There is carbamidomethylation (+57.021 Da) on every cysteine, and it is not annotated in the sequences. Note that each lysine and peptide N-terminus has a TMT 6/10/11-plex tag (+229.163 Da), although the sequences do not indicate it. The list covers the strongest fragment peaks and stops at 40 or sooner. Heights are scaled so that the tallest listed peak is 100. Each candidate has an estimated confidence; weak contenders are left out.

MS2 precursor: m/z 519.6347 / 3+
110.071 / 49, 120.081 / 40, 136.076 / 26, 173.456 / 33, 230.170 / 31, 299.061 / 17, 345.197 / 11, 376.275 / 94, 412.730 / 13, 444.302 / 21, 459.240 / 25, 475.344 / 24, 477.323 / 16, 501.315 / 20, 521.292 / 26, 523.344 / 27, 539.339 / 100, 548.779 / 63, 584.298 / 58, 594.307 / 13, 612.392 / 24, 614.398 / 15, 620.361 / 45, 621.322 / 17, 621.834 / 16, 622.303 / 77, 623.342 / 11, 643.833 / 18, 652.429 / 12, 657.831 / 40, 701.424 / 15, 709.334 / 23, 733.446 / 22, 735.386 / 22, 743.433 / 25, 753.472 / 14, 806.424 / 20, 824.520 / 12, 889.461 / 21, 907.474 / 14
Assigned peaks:
m/z 376.275: y1 +K
m/z 523.344: y2 +F
m/z 412.730: y5 2+ +PGM(ox)
m/z 521.292: b2 +QY
m/z 620.361: b3 +V
m/z 733.446: b4 +I
m/z 120.081: Imm-F
m/z 136.076: Imm-Y
m/z 230.170: whole tag
Peptide matches:
1) QYVIPGM(ox)FK (99%)
PTMs: oxidation on M7 | Molecular formula: C68[13C]8H119N13[15N]2O17S | Calculated mass: 1555.8838 Da | Precursor error: -1.0 ppm | Bond coverage: 5 of 8 | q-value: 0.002 | Protein's organism: Homo sapiens

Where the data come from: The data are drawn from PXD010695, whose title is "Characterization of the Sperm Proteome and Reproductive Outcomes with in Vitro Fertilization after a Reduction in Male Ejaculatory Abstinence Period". The origin of the sample is Homo sapiens. Sample details: material: sperm from semen; clinical group: normal. Digest: trypsin. Instrument and fragmentation method: Orbitrap Fusion, HCD.